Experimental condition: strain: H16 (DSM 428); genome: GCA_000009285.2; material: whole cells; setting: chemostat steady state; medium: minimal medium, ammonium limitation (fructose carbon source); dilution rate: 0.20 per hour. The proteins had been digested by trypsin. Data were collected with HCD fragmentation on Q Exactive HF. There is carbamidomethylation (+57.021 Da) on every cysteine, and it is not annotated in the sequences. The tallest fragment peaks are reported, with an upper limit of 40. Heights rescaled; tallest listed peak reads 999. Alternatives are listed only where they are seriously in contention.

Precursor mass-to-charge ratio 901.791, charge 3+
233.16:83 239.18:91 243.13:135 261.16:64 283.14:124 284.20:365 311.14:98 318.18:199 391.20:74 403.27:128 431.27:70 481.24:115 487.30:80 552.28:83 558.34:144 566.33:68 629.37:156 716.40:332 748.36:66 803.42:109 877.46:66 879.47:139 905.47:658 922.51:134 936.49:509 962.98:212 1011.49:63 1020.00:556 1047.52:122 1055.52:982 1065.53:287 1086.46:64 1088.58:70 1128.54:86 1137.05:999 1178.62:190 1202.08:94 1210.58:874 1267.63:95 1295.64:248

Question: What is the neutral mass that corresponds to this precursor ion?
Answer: 2702.351 Da [(m/z − 1.00728) × 3].

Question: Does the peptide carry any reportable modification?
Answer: Modifications to report: none.

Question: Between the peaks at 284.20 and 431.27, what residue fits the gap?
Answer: The gap comes to 147.07. The residue that fits is phenylalanine (F), residue mass 147.07.

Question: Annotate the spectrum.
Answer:
- y4, 487.30
- y5 +A, 558.34
- y6 +A, 629.37
- y7 +S, 716.40
- y8 +Y, 879.47
- y9 +G, 936.49
- y10 +E, 1065.53
- y11 +L, 1178.62
- y15^2, 803.42
- y17^2 +GF, 905.47
- y18^2 +D, 962.98
- y19^2 +N, 1020.00
- y20^2 +A, 1055.52
- y21^2 +Y, 1137.05
- y22^2 +F, 1210.58
- y24^2 +GI, 1295.64
- b3 +IGI, 284.20
- b4 +F, 431.27
- y10-H2O, 1047.52
- y19-NH3^2, 1011.49
- y21-NH3^2, 1128.54
- y22-NH3^2, 1202.08
- a4, 403.27
- IF-CO internal, 233.16
- LE internal, 243.13
- IF internal, 261.16
- FY-CO internal, 283.14
- FY internal, 311.14
- GIF internal, 318.18
- GIFY internal, 481.24

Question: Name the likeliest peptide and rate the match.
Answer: IGIFYANDGFGRDVLEGYSAALQAR (99%)